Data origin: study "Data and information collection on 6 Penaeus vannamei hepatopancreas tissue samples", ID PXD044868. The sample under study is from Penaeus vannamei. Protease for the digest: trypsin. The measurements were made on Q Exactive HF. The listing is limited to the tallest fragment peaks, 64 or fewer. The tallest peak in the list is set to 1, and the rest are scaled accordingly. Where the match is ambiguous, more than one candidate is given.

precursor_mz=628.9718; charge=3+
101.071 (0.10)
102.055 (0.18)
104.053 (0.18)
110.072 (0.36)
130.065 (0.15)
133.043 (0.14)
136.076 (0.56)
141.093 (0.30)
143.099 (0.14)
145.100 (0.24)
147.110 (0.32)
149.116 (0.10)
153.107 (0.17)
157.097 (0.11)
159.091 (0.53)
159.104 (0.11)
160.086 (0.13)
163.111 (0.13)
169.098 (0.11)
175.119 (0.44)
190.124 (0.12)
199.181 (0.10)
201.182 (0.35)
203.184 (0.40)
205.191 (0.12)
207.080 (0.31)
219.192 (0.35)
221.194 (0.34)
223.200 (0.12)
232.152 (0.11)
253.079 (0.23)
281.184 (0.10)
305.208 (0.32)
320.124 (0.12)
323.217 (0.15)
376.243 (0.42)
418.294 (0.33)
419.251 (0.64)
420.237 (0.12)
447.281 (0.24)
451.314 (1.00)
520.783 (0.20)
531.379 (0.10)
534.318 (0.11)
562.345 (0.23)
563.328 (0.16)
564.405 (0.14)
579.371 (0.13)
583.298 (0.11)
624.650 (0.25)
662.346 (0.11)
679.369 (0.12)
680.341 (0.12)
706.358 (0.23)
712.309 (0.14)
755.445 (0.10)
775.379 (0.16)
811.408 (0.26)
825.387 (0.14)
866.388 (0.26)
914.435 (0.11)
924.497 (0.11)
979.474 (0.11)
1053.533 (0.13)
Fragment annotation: 175.119 -> y1 +R; 680.341 -> y5; 914.435 -> y7 +SF; 419.251 -> b1 +(itraq8)-N; 679.369 -> b3 +PY; 662.346 -> b3-NH3; 102.055 -> imm(E); 136.076 -> imm(Y)
Possible sequences:
1. (itraq8)-NPYYESFLDNYR 90%
PTMs: an iTRAQ 8-plex tag on the N-terminus
Cleavages seen: 5 of 11
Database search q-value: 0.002
From protein: Nicastrin (C7M84_005693, A0A423TH14)